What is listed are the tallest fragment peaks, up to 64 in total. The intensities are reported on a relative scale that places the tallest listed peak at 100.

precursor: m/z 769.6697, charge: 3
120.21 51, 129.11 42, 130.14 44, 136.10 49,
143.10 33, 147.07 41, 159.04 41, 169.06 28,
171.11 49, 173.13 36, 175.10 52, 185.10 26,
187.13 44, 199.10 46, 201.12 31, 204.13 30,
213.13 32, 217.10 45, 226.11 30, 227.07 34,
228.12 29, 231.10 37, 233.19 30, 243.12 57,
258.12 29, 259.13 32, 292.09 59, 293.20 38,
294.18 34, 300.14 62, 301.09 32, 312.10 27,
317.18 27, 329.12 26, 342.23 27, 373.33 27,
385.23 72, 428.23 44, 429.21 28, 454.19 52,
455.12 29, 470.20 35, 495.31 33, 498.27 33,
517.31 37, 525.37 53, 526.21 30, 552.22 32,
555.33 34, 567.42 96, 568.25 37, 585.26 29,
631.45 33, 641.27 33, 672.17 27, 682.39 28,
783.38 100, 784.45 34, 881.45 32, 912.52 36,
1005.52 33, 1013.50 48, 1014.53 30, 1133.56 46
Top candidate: unknown
Measured neutral mass: 2305.987 Da

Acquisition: This one is from Mus musculus. The measurements were made on Orbitrap Fusion Lumos. The fragment scans are low resolution (about ±0.5 m/z).